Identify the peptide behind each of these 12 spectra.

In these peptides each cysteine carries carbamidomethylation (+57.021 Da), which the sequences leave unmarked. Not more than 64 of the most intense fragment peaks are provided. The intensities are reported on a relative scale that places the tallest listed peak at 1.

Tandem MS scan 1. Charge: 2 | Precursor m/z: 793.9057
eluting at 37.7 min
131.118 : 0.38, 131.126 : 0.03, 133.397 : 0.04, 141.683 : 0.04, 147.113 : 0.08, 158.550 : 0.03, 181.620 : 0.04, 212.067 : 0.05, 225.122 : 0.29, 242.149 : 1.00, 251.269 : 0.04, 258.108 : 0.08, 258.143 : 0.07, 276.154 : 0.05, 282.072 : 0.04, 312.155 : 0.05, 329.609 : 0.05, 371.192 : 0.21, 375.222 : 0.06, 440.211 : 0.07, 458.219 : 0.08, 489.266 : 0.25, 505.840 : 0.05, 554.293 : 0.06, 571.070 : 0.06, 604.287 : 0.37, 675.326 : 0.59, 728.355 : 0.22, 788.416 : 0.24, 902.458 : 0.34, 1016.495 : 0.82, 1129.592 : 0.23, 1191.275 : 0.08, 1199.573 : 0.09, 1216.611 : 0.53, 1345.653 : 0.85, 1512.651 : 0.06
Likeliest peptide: LQESINNLADNVQ[Deamidated]K - 0.99
Mass error: +1.3 ppm; Neutral mass: 1585.797 Da; Residues the ladder does not order: L1-Q2
Fragment matches:
147.113,y1
276.154,y2
375.222,y3
489.266,y4
604.287,y5
675.326,y6
788.416,y7
902.458,y8
1016.495,y9
1129.592,y10
1216.611,y11
1345.653,y12
242.149,b2
371.192,b3
458.219,b4
258.143,y2-H2O
1199.573,y11-NH3
728.355,y13-H2O²⁺
225.122,b2-NH3
440.211,b4-H2O
258.108,QE internal

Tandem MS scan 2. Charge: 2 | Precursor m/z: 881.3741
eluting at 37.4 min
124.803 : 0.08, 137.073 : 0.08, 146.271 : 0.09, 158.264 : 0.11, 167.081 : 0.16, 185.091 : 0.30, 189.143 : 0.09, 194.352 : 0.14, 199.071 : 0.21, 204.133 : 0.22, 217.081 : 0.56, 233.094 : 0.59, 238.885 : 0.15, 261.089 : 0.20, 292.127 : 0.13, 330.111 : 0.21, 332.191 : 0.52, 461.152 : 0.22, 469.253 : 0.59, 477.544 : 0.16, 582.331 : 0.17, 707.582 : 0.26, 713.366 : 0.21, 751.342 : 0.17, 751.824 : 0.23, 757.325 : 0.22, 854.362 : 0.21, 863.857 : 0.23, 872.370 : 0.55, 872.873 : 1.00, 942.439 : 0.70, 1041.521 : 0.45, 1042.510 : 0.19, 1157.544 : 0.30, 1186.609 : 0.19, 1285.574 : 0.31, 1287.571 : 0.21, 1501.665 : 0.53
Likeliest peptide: EMSEEDVNDMLHQGK - 0.99
Mass error: -0.5 ppm; Neutral mass: 1760.734 Da; Residues the ladder does not order: E1-M2, S3-E4, E5-D6, N8-D9, G14-K15
Fragment matches:
204.133,y2
332.191,y3
469.253,y4
582.331,y5
713.366,y6
942.439,y8
1041.521,y9
1285.574,y11
1501.665,y13
751.342,y13²⁺
261.089,b2
330.111,b3-H2O
233.094,a2
872.370,p-H2O²⁺
872.873,p-NH3²⁺
199.071,SE-H2O internal
217.081,SE internal
461.152,SEED internal

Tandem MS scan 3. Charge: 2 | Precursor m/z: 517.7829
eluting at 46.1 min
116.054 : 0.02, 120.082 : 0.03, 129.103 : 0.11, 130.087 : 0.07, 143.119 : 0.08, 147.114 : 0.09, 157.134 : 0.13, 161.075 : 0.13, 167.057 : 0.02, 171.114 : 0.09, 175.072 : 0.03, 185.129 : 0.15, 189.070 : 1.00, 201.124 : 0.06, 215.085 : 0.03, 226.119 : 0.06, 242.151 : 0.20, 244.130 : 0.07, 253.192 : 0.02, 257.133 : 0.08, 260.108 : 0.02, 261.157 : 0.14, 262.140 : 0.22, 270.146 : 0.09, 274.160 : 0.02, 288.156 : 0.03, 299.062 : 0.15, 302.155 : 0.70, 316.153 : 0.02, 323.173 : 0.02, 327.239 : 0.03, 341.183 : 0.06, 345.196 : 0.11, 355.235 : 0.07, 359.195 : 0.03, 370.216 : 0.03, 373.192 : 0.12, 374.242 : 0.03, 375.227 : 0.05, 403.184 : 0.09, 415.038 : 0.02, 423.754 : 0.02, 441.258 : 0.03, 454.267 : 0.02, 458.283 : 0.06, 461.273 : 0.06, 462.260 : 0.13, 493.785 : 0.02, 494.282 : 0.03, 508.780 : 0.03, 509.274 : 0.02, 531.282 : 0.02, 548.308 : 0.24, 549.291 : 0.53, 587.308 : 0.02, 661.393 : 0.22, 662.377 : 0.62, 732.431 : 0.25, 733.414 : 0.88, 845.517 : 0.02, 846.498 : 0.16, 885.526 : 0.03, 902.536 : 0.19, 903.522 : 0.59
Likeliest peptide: MGLALSSLN[Deamidated]K - 0.99
Mass error: +3.3 ppm; Neutral mass: 1033.551 Da; Residues the ladder does not order: none
Fragment matches:
147.114,y1
262.140,y2
375.227,y3
462.260,y4
549.291,y5
662.377,y6
733.414,y7
846.498,y8
423.754,y8²⁺
903.522,y9
189.070,b2
302.155,b3
373.192,b4
129.103,y1-H2O
130.087,y1-NH3
244.130,y2-H2O
531.282,y5-H2O
161.075,a2
274.160,a3
345.196,a4
508.780,p-H2O²⁺
509.274,p-NH3²⁺
143.119,GL-CO internal
157.134,LA-CO internal
171.114,GL internal
175.072,SS internal
185.129,LA internal
201.124,LS internal
242.151,GLA internal
270.146,LSS-H2O internal
288.156,LSS internal
316.153,SLN[Deamidated] internal
355.235,GLAL internal
359.195,ALSS internal
403.184,SSLN[Deamidated] internal

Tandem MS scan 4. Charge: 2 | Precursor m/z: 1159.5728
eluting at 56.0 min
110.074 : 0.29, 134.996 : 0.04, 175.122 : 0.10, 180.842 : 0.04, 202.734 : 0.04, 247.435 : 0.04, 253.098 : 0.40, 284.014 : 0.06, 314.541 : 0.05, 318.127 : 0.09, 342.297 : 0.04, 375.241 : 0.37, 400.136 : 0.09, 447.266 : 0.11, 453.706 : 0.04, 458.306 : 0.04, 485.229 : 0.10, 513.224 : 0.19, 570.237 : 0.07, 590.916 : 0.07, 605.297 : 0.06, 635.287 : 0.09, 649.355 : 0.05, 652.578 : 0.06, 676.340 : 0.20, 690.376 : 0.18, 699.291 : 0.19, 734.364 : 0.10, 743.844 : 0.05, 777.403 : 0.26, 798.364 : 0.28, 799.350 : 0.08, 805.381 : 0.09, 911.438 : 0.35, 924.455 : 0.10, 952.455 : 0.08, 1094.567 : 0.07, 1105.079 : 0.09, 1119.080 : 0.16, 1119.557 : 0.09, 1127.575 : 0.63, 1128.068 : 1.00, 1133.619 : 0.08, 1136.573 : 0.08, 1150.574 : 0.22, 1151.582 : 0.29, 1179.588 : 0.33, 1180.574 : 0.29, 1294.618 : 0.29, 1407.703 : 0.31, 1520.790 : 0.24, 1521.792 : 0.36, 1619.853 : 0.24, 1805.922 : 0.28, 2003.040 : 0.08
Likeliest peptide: HDM[Oxidation]IGEVILDNLFEVSDLSR - 0.99
Mass error: +2.2 ppm; Neutral mass: 2317.131 Da; Residues the ladder does not order: H1-D2, N11-L12, F13-D17, L18-S19
Fragment matches:
175.122,y1
375.241,y3
952.455,y8
1179.588,y10
1294.618,y11
1407.703,y12
1520.790,y13
1619.853,y14
1805.922,y16
253.098,b2
400.136,b3
570.237,b5
911.438,b8
1127.575,p-CH4SO²⁺
1150.574,p-H2O²⁺
110.074,imm. H
1128.068,p-CH4SO²⁺ 13C
1521.792,y13 13C

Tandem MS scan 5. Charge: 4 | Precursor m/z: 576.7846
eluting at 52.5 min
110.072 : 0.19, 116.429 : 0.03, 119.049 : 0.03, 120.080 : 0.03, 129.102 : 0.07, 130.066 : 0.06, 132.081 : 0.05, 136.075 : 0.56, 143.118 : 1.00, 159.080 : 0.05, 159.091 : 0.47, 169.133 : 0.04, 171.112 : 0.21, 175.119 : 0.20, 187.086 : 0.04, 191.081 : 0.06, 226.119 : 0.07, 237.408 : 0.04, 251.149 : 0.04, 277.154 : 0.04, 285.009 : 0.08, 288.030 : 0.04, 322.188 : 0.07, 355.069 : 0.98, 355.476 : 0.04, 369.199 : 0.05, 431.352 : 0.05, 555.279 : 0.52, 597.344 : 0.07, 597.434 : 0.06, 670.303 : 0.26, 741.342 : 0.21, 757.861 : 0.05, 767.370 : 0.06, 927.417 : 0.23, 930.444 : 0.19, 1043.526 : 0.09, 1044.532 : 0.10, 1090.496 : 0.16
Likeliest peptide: GLALHPQYGYLYWADWGHR at M+1 - 0.90
Neutral mass: 2303.109 Da (M+1 peak); Residues the ladder does not order: G1-L2, A3-L11, G17-H18
Fragment matches:
175.119,y1
369.199,y3
555.279,y4
670.303,y5
741.342,y6
927.417,y7
1090.496,y8
171.112,b2
143.118,a2
226.119,PQ internal
251.149,LH internal
277.154,YL internal
322.188,ALH internal
110.072,imm. H
136.075,imm. Y
159.091,imm. W

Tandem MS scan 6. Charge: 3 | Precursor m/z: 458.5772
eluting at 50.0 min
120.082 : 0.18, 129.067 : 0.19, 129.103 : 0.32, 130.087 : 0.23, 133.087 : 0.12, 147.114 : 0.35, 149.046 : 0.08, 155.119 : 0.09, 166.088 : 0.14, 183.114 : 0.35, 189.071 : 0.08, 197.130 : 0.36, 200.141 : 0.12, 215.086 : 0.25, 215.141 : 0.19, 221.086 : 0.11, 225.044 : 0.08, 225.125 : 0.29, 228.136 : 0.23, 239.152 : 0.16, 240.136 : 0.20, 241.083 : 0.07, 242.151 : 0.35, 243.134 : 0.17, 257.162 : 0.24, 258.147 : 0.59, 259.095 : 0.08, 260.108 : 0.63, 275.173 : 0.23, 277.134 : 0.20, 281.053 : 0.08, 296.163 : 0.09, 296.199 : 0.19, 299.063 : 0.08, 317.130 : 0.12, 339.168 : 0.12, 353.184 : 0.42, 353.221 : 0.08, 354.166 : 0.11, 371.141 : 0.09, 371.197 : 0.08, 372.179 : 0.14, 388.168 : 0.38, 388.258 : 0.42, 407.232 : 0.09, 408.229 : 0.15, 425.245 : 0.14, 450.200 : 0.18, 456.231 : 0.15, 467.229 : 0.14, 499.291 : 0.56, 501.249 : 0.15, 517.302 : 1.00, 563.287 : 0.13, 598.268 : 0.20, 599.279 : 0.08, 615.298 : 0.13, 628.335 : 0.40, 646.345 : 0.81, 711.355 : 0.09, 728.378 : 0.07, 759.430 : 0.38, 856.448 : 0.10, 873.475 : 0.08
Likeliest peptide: AGMQLNLEELQK - 0.99
Mass error: +5.6 ppm; Neutral mass: 1372.710 Da; Residues the ladder does not order: A1-G2
Fragment matches:
147.114,y1
275.173,y2
388.258,y3
517.302,y4
646.345,y5
759.430,y6
873.475,y7
129.067,b2
260.108,b3
388.168,b4
501.249,b5
615.298,b6
728.378,b7
129.103,y1-H2O
130.087,y1-NH3
257.162,y2-H2O
258.147,y2-NH3
499.291,y4-H2O
628.335,y5-H2O
856.448,y7-NH3
371.141,b4-NH3
598.268,b6-NH3
711.355,b7-NH3
189.071,GM internal
200.141,LN-CO internal
215.141,LE-CO internal
225.125,LE-H2O internal
228.136,LN internal
241.083,EE-H2O internal
242.151,QL internal
243.134,LE internal
259.095,EE internal
317.130,GMQ internal
353.184,ELQ-H2O internal
354.166,LEE-H2O internal
371.197,ELQ internal
372.179,LEE internal

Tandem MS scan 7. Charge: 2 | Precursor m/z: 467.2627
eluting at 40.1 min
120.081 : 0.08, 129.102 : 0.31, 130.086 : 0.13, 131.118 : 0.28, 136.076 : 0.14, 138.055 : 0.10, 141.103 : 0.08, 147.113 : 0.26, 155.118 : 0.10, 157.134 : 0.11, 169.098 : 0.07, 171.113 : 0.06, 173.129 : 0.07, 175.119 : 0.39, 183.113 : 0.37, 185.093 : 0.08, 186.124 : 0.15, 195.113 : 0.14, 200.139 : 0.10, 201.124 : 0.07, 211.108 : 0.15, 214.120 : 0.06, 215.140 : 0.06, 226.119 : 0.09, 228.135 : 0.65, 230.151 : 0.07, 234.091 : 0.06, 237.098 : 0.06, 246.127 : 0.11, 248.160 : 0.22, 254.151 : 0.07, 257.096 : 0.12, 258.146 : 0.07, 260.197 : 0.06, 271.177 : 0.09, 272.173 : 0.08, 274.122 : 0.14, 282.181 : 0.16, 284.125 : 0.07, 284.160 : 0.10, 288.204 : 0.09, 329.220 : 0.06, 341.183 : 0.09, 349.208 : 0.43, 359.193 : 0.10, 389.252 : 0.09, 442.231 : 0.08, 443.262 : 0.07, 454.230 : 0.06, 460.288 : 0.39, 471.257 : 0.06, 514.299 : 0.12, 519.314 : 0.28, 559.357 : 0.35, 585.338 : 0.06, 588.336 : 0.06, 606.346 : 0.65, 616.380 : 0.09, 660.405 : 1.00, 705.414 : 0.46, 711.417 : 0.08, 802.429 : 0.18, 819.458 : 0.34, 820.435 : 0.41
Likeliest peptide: INVSGLTTK at M+1 - 0.90
Neutral mass: 932.511 Da (M+1 peak); Residues the ladder does not order: none
Fragment matches:
147.113,y1
248.160,y2
349.208,y3
519.314,y5
606.346,y6
705.414,y7
819.458,y8
228.135,b2
471.257,b5
129.102,y1-H2O
130.086,y1-NH3
230.151,y2-H2O
588.336,y6-H2O
802.429,y8-NH3
211.108,b2-NH3
454.230,b5-NH3
200.139,a2
443.262,a5
258.146,SGL internal
359.193,SGLT internal
Looks chimeric with: LCTVATLR (2+, m/z 467.26): y1 175.119, b2 274.122, y2 288.204, y3 389.252, y4 460.288, y5 559.357, y6 660.405, y7 820.435

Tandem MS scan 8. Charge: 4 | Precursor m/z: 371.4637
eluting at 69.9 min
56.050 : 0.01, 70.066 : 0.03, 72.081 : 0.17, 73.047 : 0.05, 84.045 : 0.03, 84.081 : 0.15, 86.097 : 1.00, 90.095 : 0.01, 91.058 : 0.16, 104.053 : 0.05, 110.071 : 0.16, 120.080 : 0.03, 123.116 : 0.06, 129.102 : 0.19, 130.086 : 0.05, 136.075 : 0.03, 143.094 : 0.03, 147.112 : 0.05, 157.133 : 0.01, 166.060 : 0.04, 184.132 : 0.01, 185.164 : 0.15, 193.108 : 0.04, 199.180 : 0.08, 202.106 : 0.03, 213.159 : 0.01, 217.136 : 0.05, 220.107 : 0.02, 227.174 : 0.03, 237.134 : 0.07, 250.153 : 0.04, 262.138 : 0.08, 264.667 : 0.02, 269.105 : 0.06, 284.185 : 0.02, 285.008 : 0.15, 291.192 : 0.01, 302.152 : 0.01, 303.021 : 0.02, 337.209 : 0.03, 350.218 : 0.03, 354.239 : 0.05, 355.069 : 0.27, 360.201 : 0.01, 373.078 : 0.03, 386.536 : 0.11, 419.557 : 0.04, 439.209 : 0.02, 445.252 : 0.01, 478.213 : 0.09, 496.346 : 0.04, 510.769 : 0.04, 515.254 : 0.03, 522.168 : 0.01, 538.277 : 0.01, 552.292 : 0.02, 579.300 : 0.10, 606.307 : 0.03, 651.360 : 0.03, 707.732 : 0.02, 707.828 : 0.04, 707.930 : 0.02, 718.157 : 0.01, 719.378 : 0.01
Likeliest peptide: LLVHMGLLKSEDK - 0.99
Mass error: -1.3 ppm; Neutral mass: 1481.826 Da; Residues the ladder does not order: S10-E11
Fragment matches:
147.112,y1
262.138,y2
478.213,y4
606.307,y5
360.201,y6²⁺
445.252,y8²⁺
510.769,y9²⁺
579.300,y10²⁺
386.536,y10³⁺
419.557,y11³⁺
227.174,b2
651.360,b6
129.102,y1-H2O
130.086,y1-NH3
199.180,a2
185.164,LV-CO internal
213.159,LV internal
237.134,VH internal
269.105,HM internal
302.152,MGL internal
350.218,LVH internal
439.209,HMGL internal
72.081,imm. V
84.045,imm. E-H2O
84.081,imm. K-NH3
86.097,imm. L/I
104.053,imm. M
110.071,imm. H

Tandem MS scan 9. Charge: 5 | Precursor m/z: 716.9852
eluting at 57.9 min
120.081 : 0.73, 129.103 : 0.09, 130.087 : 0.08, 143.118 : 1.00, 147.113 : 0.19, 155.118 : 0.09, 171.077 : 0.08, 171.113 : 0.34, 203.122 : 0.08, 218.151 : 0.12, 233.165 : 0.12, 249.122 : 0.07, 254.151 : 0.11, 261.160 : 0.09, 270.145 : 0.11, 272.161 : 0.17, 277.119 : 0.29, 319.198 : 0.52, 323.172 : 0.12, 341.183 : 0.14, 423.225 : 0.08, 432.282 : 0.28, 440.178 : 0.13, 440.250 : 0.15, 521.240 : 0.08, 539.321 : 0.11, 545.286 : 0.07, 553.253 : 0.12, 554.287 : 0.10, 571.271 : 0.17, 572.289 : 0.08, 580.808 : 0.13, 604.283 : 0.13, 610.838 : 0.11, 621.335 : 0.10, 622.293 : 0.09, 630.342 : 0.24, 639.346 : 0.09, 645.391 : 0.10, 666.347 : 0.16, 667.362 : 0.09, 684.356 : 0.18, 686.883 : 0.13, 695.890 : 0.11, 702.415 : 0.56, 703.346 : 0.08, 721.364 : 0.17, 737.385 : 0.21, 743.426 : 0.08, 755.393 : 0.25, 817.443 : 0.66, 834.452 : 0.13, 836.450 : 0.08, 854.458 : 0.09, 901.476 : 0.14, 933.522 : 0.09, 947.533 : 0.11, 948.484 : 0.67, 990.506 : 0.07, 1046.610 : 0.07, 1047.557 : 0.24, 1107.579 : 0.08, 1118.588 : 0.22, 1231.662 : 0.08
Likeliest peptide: GITSVVPSHQATVLLFEPSN[Deamidated]GTLLAVMDGNVITAK - 0.90
Mass error: +1.1 ppm; Neutral mass: 3579.890 Da; Residues the ladder does not order: G1-I2, S4-V13, L15-E17, P18-L23, N30-V31
Fragment matches:
147.113,y1
218.151,y2
319.198,y3
432.282,y4
645.391,y6
702.415,y7
817.443,y8
948.484,y9
1047.557,y10
1118.588,y11
1231.662,y12
901.476,y18²⁺
171.113,b2
272.161,b3
639.346,b13²⁺
695.890,b14²⁺
129.103,y1-H2O
130.087,y1-NH3
254.151,b3-H2O
341.183,b4-H2O
440.250,b5-H2O
539.321,b6-H2O
580.808,b12-H2O²⁺
630.342,b13-H2O²⁺
686.883,b14-H2O²⁺
743.426,b15-H2O²⁺
143.118,a2
233.165,LF-CO internal
249.122,FE-CO internal
261.160,LF internal
277.119,FE internal
571.271,PSN[Deamidated]GTL internal
622.293,PSHQAT internal
120.081,imm. F

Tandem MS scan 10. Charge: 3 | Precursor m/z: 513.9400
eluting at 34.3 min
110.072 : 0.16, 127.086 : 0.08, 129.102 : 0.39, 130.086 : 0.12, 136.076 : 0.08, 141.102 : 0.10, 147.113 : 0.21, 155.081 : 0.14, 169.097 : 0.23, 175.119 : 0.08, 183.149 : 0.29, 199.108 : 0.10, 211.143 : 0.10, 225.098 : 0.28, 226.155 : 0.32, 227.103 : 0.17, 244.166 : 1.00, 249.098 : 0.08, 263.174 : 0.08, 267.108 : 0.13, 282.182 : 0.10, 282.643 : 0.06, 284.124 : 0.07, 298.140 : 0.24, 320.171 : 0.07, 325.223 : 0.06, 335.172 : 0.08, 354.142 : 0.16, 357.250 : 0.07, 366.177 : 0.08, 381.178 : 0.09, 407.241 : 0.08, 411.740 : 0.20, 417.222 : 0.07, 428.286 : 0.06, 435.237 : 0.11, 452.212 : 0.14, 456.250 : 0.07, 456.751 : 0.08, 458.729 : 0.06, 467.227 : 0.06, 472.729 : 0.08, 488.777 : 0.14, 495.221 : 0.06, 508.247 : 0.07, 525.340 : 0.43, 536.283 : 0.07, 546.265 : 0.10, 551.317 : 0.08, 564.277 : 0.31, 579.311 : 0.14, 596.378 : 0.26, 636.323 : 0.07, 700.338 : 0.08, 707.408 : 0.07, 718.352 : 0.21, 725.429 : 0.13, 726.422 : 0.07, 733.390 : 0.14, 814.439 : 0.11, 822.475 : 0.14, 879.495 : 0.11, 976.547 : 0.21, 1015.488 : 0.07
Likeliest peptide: PLSHQ[Deamidated]PGPEAPALPK - 0.90
Mass error: -7.2 ppm; Neutral mass: 1538.798 Da; Residues the ladder does not order: P1-L2, S3-H4, P8-E9
Fragment matches:
147.113,y1
244.166,y2
357.250,y3
428.286,y4
525.340,y5
263.174,y5²⁺
596.378,y6
822.475,y8
411.740,y8²⁺
879.495,y9
976.547,y10
488.777,y10²⁺
211.143,b2
435.237,b4
564.277,b5
282.643,b5²⁺
718.352,b7
472.729,b9²⁺
1015.488,b10
508.247,b10²⁺
129.102,y1-H2O
130.086,y1-NH3
226.155,y2-H2O
707.408,y7-H2O
417.222,b4-H2O
546.265,b5-H2O
700.338,b7-H2O
183.149,a2
407.241,a4
536.283,a5
127.086,PG-CO internal
141.102,AP-CO internal
155.081,PG internal
169.097,AP internal
199.108,Q[Deamidated]P-CO internal
225.098,SH internal
227.103,Q[Deamidated]P internal
267.108,HQ[Deamidated] internal
282.182,PAL internal
284.124,Q[Deamidated]PG internal
298.140,PEA internal
354.142,SHQ[Deamidated] internal
381.178,Q[Deamidated]PGP internal
452.212,PGPEA internal
467.227,LSHQ[Deamidated] internal
579.311,PEAPAL internal
110.072,imm. H

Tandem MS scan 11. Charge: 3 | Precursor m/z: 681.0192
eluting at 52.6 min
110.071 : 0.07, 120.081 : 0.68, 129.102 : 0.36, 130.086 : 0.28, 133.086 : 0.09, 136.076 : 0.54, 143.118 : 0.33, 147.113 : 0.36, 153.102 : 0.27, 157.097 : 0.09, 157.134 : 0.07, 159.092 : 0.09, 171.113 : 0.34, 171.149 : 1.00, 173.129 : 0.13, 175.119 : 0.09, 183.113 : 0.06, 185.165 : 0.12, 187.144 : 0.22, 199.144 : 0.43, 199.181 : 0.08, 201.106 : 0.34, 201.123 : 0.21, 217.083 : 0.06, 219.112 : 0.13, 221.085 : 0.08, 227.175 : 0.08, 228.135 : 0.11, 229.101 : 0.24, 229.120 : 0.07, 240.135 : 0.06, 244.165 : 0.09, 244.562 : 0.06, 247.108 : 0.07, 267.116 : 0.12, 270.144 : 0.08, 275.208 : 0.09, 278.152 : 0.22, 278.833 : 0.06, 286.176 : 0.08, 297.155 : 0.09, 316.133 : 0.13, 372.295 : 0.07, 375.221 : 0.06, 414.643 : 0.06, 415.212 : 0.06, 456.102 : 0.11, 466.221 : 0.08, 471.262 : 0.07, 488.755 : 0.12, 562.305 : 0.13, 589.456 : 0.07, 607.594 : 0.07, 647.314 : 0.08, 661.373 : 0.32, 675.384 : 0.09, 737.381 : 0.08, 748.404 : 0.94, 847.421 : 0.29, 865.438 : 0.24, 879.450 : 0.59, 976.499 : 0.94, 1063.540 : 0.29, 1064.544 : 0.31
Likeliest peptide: VVSQ[Deamidated]YSSLLSPMSVNAVMK - 0.98
Mass error: +4.2 ppm; Neutral mass: 2040.036 Da; Residues the ladder does not order: Y5-L8, N15-V17
Fragment matches:
147.113,y1
278.152,y2
562.305,y5
661.373,y6
748.404,y7
879.450,y8
976.499,y9
488.755,y9²⁺
1063.540,y10
199.144,b2
286.176,b3
415.212,b4
865.438,b8
129.102,y1-H2O
130.086,y1-NH3
647.314,b6-H2O
847.421,b8-H2O
171.149,a2
143.118,AV-CO internal
171.113,AV internal
173.129,SL-CO internal
183.113,SL-H2O internal
199.181,LL-CO internal
201.106,PM-CO internal
201.123,SL internal
217.083,SQ[Deamidated] internal
227.175,LL internal
229.101,PM internal
316.133,SPM internal
136.076,imm. Y
1064.544,y10 13C

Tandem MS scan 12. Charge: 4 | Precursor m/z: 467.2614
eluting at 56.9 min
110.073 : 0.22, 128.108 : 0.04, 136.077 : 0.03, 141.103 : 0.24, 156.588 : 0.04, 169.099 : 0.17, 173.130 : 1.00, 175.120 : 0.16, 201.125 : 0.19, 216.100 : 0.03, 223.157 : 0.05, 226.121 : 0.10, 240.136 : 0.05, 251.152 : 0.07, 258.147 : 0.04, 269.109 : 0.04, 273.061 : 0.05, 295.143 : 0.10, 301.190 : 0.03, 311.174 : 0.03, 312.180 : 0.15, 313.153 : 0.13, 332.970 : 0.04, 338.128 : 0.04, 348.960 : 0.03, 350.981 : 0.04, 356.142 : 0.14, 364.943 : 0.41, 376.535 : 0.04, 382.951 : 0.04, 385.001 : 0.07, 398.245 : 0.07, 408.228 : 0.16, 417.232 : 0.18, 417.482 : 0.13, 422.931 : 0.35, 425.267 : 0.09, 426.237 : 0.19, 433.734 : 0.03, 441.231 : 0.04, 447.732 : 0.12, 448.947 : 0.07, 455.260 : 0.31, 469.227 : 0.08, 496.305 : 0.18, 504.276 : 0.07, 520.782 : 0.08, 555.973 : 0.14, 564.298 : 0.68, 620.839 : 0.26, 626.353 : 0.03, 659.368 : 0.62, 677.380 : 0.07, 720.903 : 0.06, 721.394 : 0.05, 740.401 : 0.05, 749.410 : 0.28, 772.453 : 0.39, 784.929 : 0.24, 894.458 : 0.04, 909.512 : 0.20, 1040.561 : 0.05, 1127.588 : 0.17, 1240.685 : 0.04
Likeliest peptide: SLPAGSLISMHIYALHR - 0.99
Mass error: +9.8 ppm; Neutral mass: 1865.016 Da; Residues the ladder does not order: S1-L2
Fragment matches:
175.120,y1
312.180,y2
425.267,y3
496.305,y4
659.368,y5
772.453,y6
909.512,y7
455.260,y7²⁺
1040.561,y8
520.782,y8²⁺
1127.588,y9
564.298,y9²⁺
376.535,y9³⁺
620.839,y10²⁺
677.380,y11²⁺
720.903,y12²⁺
749.410,y13²⁺
784.929,y14²⁺
555.973,y15³⁺
417.232,y15⁴⁺
201.125,b2
426.237,b5
626.353,b7
740.401,y13-H2O²⁺
408.228,b5-H2O
173.130,a2
398.245,a5
141.103,PA-CO internal
169.099,PA internal
216.100,AGS internal
223.157,HI-CO internal
226.121,PAG internal
240.136,GSL-H2O internal
251.152,HI internal
258.147,GSL internal
269.109,MH internal
313.153,PAGS internal
338.128,SMH-H2O internal
356.142,SMH internal
469.227,ISMH internal
110.073,imm. H
136.077,imm. Y
417.482,y15⁴⁺ 13C

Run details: Species of origin: Homo sapiens. Digestion of the proteins employed trypsin. The peptide ions were fragmented by HCD.